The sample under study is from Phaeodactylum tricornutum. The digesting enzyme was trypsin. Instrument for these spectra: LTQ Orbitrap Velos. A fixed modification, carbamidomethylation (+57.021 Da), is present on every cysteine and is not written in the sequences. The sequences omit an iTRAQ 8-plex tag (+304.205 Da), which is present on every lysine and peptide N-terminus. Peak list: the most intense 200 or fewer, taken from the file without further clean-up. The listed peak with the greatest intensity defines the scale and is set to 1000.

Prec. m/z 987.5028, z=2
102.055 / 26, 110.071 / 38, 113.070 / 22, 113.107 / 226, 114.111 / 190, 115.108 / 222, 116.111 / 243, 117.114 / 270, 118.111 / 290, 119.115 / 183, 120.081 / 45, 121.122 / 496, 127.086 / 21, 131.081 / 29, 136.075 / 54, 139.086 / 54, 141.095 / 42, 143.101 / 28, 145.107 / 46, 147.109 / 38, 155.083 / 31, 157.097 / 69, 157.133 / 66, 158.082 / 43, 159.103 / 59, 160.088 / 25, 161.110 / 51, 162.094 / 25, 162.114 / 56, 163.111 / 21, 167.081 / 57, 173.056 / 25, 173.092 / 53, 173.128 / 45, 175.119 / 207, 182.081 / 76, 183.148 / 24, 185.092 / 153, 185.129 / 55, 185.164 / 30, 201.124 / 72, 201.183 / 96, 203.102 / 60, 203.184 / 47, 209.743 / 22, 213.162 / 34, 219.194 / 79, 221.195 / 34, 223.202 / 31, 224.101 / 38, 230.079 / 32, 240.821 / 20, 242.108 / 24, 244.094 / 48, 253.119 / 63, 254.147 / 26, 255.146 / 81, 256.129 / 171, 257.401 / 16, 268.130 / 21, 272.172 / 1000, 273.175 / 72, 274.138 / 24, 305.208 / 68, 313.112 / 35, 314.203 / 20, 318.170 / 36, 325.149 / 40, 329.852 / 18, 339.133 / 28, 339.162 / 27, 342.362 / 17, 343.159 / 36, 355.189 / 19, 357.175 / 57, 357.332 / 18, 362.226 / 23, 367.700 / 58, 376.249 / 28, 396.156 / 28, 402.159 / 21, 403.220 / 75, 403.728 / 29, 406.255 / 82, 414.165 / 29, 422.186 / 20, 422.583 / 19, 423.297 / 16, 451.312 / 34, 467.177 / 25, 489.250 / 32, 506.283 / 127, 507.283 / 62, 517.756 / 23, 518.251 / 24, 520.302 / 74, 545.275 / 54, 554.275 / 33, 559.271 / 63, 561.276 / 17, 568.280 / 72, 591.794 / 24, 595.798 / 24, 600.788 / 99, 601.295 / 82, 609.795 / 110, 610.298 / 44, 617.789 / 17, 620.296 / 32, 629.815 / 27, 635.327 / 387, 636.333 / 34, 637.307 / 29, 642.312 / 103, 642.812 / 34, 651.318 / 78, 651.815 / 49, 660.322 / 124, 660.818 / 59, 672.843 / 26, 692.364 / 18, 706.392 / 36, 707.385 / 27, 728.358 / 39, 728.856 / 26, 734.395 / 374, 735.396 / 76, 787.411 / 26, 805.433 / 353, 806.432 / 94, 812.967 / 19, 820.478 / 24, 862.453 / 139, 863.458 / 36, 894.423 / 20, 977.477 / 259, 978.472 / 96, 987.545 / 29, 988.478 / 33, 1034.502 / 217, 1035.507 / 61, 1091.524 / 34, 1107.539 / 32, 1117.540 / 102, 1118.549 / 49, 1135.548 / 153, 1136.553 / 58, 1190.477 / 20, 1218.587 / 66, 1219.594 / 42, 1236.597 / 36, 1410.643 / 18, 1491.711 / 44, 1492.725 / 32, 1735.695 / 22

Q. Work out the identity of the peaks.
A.
182.08: y1 +Y
253.12: y2 +A
406.26: b1 +T
520.30: b2 +N
635.33: b3 +D
734.40: b4 +V
805.43: b5 +A
862.45: b6 +G
977.48: b7 +D
1034.50: b8 +G
1135.55: b9 +T
1236.60: b10 +T
1117.54: b9-H2O
1218.59: b10-H2O
1491.71: b13-H2O
244.09: internal AGD
256.13: internal TTA-H2O
274.14: internal TTA
343.16: internal DVAG
136.08: imm(Y)
113.11: tag reporter
114.11: tag reporter
115.11: tag reporter
116.11: tag reporter
117.11: tag reporter
118.11: tag reporter
119.12: tag reporter
121.12: tag reporter
636.33: b3 isotope
735.40: b4 isotope
806.43: b5 isotope
863.46: b6 isotope
978.47: b7 isotope
1035.51: b8 isotope
1118.55: b9-H2O isotope
1136.55: b9 isotope
1219.59: b10-H2O isotope
1492.73: b13-H2O isotope

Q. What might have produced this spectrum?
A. TNDVAGDGTTTATVLAY (99%)